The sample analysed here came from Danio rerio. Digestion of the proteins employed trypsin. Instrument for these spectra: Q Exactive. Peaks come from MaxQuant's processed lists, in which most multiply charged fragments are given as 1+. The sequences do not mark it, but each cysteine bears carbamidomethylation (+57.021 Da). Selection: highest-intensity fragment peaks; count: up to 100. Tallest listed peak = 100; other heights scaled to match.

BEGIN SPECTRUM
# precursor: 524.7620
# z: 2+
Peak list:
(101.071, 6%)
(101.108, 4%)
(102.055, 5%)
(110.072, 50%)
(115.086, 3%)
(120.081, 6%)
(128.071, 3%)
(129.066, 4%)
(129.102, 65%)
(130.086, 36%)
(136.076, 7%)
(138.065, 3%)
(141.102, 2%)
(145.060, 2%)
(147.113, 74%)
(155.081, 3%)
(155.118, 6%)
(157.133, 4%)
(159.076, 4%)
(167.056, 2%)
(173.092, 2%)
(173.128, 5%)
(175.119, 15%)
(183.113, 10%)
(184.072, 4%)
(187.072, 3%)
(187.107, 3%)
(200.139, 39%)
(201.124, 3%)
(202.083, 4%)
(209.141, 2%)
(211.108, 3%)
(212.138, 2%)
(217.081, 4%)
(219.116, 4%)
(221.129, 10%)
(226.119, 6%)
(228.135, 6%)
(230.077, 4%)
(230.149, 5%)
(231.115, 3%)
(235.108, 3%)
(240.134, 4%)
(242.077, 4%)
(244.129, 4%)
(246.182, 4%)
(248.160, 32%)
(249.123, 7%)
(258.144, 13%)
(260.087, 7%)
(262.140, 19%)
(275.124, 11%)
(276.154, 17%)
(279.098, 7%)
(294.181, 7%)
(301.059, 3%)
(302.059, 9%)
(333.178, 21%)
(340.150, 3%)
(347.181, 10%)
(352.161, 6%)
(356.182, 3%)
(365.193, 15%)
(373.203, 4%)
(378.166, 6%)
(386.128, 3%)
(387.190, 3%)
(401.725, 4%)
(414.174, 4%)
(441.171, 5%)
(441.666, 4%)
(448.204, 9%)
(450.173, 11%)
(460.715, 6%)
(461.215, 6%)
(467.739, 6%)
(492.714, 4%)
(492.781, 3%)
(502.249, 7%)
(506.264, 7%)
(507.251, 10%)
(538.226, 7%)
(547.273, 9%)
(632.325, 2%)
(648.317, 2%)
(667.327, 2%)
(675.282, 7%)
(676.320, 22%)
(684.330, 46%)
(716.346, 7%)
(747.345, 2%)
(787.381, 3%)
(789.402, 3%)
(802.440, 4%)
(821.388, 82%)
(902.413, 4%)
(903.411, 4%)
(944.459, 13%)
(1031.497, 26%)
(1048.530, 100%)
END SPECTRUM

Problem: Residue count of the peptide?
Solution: 9 residues.

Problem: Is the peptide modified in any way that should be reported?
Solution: The answer is no.

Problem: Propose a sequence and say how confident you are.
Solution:
1. NLHHVDADK	99%

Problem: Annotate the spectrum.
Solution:
immonium K	101.108
immonium H	110.072
y1-H2O	129.102
y1-NH3	130.086
y1	147.113
int(DA-CO)	159.076
int(DA)	187.072
a2	200.139
b2-NH3	211.108
b2	228.135
y2-H2O	244.129
y2	262.140
int(HH)	275.124
y3	333.178
b3-H2O	347.181
int(HVD)	352.161
b3	365.193
y4	448.204
y8(2+)	467.739
b4	502.249
y5	547.273
y6	684.330
b6	716.346
b7	787.381
y7	821.388
b8	902.413
b8+i	903.411

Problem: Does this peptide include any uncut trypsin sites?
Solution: None present.